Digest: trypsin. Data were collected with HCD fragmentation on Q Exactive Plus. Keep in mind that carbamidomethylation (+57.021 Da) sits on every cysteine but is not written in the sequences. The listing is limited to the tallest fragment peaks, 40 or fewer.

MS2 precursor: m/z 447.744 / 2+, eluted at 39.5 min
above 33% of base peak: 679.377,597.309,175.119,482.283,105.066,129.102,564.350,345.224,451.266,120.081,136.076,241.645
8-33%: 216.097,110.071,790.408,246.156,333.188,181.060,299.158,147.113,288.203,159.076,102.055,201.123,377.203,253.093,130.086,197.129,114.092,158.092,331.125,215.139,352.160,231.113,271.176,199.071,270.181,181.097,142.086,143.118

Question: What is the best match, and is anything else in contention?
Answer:
- (+27.99)-IGVDHVAR, 90%

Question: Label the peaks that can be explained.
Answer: 110.071 is immonium H, 114.092 is a1+, 142.086 is b1+, 158.092 is y1-NH3+, 175.119 is y1+, 181.097 is b2-H2O+, 241.645 is y4++, 246.156 is y2+, 253.093 is int DH, 270.181 is a3+, 299.158 is y5++, 345.224 is y3+, 352.160 is int VDH, 377.203 is y7++, 482.283 is y4+, 597.309 is y5+

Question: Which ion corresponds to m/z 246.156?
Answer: m/z 246.156 is identified as y2+, representing the last 2 residues (AR), charge 1+.

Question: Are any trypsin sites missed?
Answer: None.